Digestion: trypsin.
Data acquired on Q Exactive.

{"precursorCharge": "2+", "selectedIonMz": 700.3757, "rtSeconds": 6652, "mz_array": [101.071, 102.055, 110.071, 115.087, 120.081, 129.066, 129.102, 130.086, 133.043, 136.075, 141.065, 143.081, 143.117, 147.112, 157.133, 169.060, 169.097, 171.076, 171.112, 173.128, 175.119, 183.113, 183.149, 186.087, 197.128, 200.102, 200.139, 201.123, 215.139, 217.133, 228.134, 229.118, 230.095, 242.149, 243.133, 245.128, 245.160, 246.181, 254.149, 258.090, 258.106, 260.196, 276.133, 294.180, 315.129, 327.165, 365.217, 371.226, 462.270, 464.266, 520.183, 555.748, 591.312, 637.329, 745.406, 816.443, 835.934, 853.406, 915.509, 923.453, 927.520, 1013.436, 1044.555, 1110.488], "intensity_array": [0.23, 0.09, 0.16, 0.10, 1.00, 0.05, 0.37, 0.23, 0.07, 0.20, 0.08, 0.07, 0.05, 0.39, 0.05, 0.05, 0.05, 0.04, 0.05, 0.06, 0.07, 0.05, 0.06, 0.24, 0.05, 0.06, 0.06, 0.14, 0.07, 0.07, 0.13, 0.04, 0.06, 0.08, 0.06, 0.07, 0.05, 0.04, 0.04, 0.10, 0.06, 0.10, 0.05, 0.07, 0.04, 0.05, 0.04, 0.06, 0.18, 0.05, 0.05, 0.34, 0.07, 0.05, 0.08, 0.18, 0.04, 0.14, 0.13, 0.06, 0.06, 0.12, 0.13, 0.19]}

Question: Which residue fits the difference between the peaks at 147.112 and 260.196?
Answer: They sit 113.084 apart, and that matches leucine or isoleucine (L/I) (residue mass 113.084).

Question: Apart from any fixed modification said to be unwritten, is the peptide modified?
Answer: No, none.

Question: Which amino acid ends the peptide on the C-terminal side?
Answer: K, that is, lysine.

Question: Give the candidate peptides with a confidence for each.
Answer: GGLQEVADQLELK
Assignment confidence: 0.99

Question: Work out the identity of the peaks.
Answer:
101.071: immonium Q
102.055: immonium E
129.102: y1-H2O
130.086: y1-NH3
147.112: y1
200.139: a3
228.134: b3
260.196: y2
315.129: int. ADQ
371.226: y3-H2O
637.329: b7-H2O
745.406: y6
816.443: y7
915.509: y8
1044.555: y9

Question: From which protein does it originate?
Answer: poly(A)-specific ribonuclease (CNOT8, A0A671TTC9), residues 207 to 219.